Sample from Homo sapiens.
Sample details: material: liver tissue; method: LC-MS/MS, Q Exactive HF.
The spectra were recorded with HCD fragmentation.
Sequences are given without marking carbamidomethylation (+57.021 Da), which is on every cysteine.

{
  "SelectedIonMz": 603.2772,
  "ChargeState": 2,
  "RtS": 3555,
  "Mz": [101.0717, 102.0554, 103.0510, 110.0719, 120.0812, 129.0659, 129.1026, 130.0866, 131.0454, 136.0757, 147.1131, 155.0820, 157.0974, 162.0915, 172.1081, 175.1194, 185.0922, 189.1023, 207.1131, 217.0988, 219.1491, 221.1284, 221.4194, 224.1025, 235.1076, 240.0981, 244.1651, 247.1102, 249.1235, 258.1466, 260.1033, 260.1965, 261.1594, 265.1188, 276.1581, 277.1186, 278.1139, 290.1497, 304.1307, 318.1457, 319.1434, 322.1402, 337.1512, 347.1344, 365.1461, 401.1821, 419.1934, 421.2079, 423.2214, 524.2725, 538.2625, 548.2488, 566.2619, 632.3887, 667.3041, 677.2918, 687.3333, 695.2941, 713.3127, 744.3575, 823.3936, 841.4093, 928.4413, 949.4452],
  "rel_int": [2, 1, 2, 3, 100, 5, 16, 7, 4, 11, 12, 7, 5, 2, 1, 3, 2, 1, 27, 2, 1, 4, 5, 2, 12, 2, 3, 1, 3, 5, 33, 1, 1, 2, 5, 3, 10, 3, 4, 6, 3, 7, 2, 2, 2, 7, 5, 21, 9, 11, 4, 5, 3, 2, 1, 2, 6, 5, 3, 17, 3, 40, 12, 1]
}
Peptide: [Carbamyl]-SFSPGYTFEK
Confidence: very high, 99%
PTMs: carbamylation on the N-terminus
Error: -0.2 ppm
Matched intensity: 87%
Residues the ladder does not order: none
Explained peaks:
y1	147.11
y2	276.16
y3	423.22
y4	524.27
y5	687.33
y6	744.36
y7	841.41
y7^2+	421.21
y8	928.44
y9^2+	538.26
b1	131.05
b2	278.11
b3	365.15
y1-H2O	129.10
y1-NH3	130.09
y2-H2O	258.15
y7-H2O	823.39
b2-H2O	260.10
b3-H2O	347.13
a1	103.05
a3	337.15
int. PG	155.08
int. SP-CO	157.10
int. SP	185.09
int. FS-CO	207.11
int. FS-H2O	217.10
int. TF-CO	221.13
int. FS	235.11
int. YT-H2O	247.11
int. TF	249.12
int. YT	265.12
int. FE	277.12
int. GYT-H2O	304.13
int. PGY	318.15
int. GYT	322.14
int. PGYT	419.19
int. PGYTF	566.26
E immonium	102.06
F immonium	120.08
Y immonium	136.08